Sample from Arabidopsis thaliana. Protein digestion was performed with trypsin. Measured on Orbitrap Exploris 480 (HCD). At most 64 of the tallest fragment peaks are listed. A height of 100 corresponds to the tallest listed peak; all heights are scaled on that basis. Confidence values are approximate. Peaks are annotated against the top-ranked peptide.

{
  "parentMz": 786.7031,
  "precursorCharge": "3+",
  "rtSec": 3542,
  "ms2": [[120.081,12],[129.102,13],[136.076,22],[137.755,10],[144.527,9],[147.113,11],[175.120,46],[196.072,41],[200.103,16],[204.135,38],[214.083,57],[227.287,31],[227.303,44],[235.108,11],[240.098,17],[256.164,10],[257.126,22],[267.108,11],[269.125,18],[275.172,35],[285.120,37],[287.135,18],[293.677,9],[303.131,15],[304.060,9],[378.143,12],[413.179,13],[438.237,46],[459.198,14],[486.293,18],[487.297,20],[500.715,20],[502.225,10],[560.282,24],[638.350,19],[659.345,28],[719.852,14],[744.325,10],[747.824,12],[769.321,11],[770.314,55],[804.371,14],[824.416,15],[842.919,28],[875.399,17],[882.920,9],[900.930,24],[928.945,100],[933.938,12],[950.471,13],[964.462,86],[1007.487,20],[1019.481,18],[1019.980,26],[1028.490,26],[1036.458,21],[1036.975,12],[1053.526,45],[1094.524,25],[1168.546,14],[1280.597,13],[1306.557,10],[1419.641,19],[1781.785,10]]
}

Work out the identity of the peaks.
147.113: y1; 204.135: y2; 275.172: y3; 438.237: y4; 638.350: y6; 824.416: y8; 1053.526: y11; 1168.546: y12; 719.852: y14++; 842.919: y16++; 928.945: y18++; 964.462: y19++; 1028.490: y20++; 303.131: b4; 502.225: b6; 129.102: y1-H2O; 1019.481: y20-H2O++; 1019.980: y20-NH3++; 214.083: b3-H2O; 285.120: b4-H2O; 413.179: b5-H2O; 200.103: int. AQ; 235.108: int. YA; 257.126: int. QAG; 269.125: int. SAQ-H2O; 287.135: int. SAQ; 120.081: immonium F; 136.076: immonium Y

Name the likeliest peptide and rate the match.
GSSAQAGDFVNRN[+0.9840]GTAGESIYAGK (very likely)

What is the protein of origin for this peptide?
Peptidyl-prolyl cis-trans isomerase CYP95 (CYP95, Q8RWY7), residues 70 to 93 (other genes whose proteins hold it: 2).

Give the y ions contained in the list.
y1, y2, y3, y4, y6, y8, y11, y12, y14, y16, y18, y19 and y20.

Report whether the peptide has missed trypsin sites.
1 altogether: after R12.

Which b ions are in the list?
b4 and b6.